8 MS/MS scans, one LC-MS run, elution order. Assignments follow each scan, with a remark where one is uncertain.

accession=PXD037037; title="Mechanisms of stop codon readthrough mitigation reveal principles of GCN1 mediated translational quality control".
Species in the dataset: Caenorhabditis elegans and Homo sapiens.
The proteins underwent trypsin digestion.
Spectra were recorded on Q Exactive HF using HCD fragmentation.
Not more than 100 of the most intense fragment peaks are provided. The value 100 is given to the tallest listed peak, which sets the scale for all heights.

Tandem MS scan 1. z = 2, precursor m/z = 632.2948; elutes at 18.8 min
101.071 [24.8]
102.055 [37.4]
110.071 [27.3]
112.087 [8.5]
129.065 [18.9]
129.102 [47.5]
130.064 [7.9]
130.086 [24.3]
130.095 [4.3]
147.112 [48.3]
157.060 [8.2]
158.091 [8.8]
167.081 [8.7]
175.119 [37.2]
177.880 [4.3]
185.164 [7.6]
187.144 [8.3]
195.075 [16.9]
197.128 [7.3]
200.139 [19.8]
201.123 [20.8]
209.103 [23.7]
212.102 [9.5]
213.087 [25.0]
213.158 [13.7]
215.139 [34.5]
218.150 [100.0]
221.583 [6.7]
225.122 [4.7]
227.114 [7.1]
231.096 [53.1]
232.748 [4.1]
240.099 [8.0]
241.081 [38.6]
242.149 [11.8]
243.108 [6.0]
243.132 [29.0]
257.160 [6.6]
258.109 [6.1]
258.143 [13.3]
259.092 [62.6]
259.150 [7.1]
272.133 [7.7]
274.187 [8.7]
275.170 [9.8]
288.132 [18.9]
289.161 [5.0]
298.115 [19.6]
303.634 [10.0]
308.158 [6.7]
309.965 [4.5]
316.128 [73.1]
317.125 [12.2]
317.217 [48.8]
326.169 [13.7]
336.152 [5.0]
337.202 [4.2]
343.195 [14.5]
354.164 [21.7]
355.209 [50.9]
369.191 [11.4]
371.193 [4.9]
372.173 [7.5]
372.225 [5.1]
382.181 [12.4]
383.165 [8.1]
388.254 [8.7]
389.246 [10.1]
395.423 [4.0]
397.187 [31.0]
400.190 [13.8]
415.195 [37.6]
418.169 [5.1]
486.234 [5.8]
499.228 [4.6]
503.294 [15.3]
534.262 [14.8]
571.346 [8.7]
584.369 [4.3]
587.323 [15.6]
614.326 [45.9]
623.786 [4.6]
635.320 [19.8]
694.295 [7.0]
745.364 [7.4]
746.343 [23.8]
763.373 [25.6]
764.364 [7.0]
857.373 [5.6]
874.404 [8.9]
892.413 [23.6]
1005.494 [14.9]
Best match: none found

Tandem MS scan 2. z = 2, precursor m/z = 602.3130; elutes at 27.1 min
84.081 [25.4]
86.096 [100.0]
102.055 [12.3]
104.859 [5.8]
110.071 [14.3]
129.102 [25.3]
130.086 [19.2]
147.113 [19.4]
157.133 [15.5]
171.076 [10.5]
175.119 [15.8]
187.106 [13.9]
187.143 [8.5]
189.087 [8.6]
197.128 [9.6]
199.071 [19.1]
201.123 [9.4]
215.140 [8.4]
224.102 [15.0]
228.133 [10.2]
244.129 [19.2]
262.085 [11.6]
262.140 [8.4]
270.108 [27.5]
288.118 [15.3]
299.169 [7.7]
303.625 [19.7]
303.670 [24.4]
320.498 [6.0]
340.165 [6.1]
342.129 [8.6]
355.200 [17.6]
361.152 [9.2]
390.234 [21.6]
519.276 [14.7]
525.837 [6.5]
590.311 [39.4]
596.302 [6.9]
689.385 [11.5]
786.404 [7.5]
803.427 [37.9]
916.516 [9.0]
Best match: ESAINVAEGK[Carboxymethyl]K, 0.75
Matched peaks:
| m/z | ion |
|---|---|
| 86.096 | L/I immonium |
| 590.311 | y5+ |
| 803.427 | y7+ |
| 270.108 | b3-H2O+ |
| 84.081 | K-NH3 immonium |
| 129.102 | y1-H2O+ |
| 390.234 | y3+ |
| 147.113 | y1+ |
| 244.129 | internal-GK[Carboxymethyl] |
| 130.086 | y1-NH3+ |
| 199.071 | b2-H2O+ |
| 288.118 | b3+ |
| 519.276 | y4+ |
| 102.055 | a1+ |
| 689.385 | y6+ |
| 228.133 | internal-IN |
| 916.516 | y8+ |
| 189.087 | a2+ |
| 299.169 | internal-AIN |
| 786.404 | y7-NH3+ |
| 596.302 | b6-H2O+ |

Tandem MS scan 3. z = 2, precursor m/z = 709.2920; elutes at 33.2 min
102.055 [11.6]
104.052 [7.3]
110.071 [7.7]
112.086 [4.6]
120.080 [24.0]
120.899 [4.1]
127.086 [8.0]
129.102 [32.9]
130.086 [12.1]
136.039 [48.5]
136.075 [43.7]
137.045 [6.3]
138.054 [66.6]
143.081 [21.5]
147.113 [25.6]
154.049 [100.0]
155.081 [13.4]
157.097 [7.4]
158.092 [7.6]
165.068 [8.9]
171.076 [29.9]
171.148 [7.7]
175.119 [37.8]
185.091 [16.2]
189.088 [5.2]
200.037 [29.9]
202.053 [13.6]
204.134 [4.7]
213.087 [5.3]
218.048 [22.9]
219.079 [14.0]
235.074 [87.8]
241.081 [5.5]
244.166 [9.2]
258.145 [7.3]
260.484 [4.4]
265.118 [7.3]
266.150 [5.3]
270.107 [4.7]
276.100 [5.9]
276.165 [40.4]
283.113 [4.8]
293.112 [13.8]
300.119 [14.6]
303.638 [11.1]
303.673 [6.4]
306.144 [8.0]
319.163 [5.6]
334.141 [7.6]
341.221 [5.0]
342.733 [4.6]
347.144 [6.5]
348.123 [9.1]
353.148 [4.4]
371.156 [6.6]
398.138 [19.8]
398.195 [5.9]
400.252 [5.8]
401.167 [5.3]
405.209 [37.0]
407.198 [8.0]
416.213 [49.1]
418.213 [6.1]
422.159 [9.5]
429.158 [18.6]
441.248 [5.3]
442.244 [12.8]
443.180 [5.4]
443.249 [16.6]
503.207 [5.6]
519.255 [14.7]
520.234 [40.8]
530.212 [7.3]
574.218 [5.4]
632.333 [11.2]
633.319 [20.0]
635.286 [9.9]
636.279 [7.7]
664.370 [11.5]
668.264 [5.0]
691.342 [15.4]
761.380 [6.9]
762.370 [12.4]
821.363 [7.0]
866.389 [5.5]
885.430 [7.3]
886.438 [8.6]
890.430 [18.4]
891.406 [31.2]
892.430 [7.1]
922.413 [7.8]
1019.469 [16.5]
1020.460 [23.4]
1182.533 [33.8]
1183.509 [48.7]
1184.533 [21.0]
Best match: SM[Oxidation]YEEEIN[Deamidated]ETR, 0.99
Precursor error: -1.4 ppm; Bond coverage: 9 of 10; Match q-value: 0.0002
Matched peaks:
| m/z | ion |
|---|---|
| 235.074 | b2+ |
| 1183.509 | y9+ |
| 136.075 | Y immonium |
| 520.234 | y4+ |
| 276.165 | y2+ |
| 175.119 | y1+ |
| 405.209 | y3+ |
| 891.406 | y7+ |
| 171.076 | b2-CH4SO+ |
| 1020.460 | y8+ |
| 633.319 | y5+ |
| 398.138 | b3+ |
| 762.370 | y6+ |
| 102.055 | E immonium |
| 422.159 | internal-YEE |
| 158.092 | y1-NH3+ |
| 334.141 | b3-CH4SO+ |
| 104.052 | M immonium |
| 503.207 | y4-NH3+ |
| 112.086 | R-NH3 immonium |

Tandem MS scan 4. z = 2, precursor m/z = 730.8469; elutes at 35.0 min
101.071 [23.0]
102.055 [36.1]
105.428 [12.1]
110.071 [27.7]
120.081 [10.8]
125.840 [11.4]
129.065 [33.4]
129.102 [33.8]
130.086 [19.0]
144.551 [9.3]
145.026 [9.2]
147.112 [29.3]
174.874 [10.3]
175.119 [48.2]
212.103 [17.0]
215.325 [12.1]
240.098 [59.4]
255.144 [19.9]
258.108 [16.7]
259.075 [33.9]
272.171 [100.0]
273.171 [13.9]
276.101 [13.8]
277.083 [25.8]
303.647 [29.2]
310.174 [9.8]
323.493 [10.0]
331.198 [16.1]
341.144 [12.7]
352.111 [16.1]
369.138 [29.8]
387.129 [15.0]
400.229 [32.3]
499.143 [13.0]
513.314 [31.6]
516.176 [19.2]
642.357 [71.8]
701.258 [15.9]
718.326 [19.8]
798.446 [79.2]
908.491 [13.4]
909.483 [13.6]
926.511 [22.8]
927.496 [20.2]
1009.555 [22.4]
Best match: EQEM[Oxidation]QGVELQPR via the M+1 peak, 0.99
Bond coverage: 8 of 11; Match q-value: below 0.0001
Matched peaks:
| m/z | ion |
|---|---|
| 272.171 | y2+ |
| 798.446 | y7+ |
| 642.357 | y5+ |
| 240.098 | b2-H2O+ |
| 175.119 | y1+ |
| 102.055 | a1+ |
| 259.075 | internal-EM[Oxidation]-H2O |
| 400.229 | y3+ |
| 513.314 | y4+ |
| 369.138 | b3-H2O+ |
| 277.083 | internal-EM[Oxidation] |
| 101.071 | Q immonium |
| 926.511 | y8+ |
| 255.144 | y2-NH3+ |
| 516.176 | b4-H2O+ |
| 258.108 | b2+ |
| 701.258 | b6-H2O+ |
| 276.101 | internal-M[Oxidation]Q |
| 909.483 | y8-NH3+ |
| 908.491 | y8-H2O+ |

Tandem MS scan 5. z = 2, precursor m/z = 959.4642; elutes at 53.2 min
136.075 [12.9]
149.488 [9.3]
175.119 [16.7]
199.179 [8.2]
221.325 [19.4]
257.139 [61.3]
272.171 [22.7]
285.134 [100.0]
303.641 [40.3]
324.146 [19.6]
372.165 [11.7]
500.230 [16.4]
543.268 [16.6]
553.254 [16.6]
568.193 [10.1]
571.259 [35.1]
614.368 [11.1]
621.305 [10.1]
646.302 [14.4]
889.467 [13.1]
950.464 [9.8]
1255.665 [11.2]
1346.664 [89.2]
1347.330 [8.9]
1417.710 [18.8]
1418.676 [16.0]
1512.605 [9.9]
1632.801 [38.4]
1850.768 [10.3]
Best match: HFSQAPC[Carbamidomethyl]SLSTSPLQTR via the M+1 peak, 0.90
Bond coverage: 7 of 16; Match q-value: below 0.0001
Matched peaks:
| m/z | ion |
|---|---|
| 285.134 | b2+ |
| 1346.664 | y12+ |
| 257.139 | a2+ |
| 1632.801 | y15+ |
| 571.259 | b5+ |
| 1417.710 | y13+ |
| 175.119 | y1+ |
| 543.268 | a5+ |
| 553.254 | b5-H2O+ |
| 500.230 | b4+ |
| 889.467 | y8+ |
| 372.165 | b3+ |
| 614.368 | y5+ |
| 950.464 | prec-NH3++ |

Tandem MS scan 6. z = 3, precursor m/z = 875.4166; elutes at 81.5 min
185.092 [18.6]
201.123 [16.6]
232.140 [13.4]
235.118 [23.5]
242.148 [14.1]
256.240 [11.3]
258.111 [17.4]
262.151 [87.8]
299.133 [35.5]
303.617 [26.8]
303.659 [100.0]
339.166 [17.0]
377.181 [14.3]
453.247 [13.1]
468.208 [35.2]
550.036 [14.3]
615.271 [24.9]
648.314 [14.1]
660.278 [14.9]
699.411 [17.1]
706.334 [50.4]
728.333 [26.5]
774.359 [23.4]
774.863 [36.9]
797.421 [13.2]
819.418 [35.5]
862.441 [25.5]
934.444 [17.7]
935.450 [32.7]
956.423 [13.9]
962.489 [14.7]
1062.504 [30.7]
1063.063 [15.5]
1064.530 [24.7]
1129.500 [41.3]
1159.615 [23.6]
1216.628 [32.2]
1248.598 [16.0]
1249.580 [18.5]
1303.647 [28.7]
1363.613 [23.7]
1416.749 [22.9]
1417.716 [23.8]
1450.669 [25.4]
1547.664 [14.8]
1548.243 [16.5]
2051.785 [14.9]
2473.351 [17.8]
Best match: DAPHSEGDM[Oxidation]HLLSGPLSPNESFLR via the M+2 peak, 0.60
Matched peaks:
| m/z | ion |
|---|---|
| 1216.628 | y11+ |
| 1303.647 | y12+ |
| 862.441 | y7+ |
| 1159.615 | y10+ |
| 1416.749 | y13+ |
| 660.278 | b12++ |

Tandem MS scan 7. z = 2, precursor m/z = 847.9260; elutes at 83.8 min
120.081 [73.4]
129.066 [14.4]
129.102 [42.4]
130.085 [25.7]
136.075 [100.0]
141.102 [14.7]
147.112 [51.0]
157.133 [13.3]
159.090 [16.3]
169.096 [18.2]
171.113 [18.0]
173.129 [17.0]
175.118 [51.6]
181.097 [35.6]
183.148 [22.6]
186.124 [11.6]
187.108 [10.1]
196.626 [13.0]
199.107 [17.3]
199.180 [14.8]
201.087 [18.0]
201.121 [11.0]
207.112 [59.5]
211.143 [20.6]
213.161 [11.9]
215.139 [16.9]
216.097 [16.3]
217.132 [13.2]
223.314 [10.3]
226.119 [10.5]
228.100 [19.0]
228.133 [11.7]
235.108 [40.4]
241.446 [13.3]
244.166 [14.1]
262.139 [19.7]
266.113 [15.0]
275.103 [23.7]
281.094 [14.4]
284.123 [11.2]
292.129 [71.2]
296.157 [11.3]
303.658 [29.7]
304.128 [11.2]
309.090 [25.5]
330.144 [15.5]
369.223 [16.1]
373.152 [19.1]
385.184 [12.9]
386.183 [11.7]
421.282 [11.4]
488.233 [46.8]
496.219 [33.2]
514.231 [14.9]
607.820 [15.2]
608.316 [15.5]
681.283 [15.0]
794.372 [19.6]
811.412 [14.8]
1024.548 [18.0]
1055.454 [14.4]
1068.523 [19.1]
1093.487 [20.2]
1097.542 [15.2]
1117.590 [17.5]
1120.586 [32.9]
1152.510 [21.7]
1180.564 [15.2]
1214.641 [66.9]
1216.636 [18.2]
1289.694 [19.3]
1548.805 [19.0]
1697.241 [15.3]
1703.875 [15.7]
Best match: SFSSAPPLILTC[Carbamidomethyl]SADK via the M+1 peak, 0.90
Bond coverage: 7 of 15; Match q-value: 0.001
Matched peaks:
| m/z | ion |
|---|---|
| 120.081 | F immonium |
| 1214.641 | y11+ |
| 207.112 | a2+ |
| 147.112 | y1+ |
| 129.102 | y1-H2O+ |
| 235.108 | b2+ |
| 130.085 | y1-NH3+ |
| 262.139 | y2+ |
| 794.372 | y7+ |
| 1117.590 | y10+ |
| 608.316 | y11++ iso1 |
| 607.820 | y11++ |
| 681.283 | y6+ |
| 421.282 | internal-PPLI |
| 304.128 | b3-H2O+ |

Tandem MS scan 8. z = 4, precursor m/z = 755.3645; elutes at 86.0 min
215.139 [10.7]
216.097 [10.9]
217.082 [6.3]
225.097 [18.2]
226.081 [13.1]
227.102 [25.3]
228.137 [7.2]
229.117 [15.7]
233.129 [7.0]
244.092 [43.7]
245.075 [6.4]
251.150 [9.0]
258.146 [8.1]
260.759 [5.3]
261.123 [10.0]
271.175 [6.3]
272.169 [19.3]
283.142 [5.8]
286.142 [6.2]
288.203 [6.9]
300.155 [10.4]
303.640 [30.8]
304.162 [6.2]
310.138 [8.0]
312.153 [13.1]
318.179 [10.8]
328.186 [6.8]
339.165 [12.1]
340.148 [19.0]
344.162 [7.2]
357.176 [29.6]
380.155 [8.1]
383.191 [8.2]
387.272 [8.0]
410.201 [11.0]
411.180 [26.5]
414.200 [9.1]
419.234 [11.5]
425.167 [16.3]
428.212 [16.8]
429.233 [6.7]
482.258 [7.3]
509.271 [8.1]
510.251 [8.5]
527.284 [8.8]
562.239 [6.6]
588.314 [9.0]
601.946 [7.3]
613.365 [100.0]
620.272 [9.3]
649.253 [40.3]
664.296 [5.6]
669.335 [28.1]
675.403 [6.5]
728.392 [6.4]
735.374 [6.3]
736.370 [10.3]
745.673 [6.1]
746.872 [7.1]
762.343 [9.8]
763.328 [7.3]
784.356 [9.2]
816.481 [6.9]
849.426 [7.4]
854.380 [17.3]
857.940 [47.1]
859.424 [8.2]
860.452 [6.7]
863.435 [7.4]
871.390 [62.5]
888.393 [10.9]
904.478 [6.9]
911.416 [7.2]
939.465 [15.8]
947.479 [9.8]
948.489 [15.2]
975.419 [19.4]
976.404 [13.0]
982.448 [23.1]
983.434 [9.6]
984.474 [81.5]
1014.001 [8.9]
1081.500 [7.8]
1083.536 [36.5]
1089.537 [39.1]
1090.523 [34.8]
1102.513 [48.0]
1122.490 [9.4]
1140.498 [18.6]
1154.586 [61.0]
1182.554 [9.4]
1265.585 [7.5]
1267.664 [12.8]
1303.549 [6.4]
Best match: HSPPDDLGSSFYPELGPYSSRDPEVLR via the M+1 peak, 0.90
Bond coverage: 9 of 26; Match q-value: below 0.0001
Matched peaks:
| m/z | ion |
|---|---|
| 613.365 | y5+ |
| 857.940 | y15++ |
| 649.253 | b6+ |
| 975.419 | b10-H2O+ |
| 1140.498 | b11+ |
| 225.097 | b2+ |
| 425.167 | internal-PPDD |
| 939.465 | y16++ |
| 888.393 | b9-H2O+ |
| 300.155 | internal-ELG |
| 736.370 | y13-NH3++ |
| 762.343 | b7+ |
| 1122.490 | b11-H2O+ |
| 258.146 | internal-LGS |
| 310.138 | internal-PPD |
| 387.272 | y3+ |
| 849.426 | y15-NH3++ |
| 288.203 | y2+ |
| 728.392 | y6+ |
| 1303.549 | b12+ |
| 271.175 | y2-NH3+ |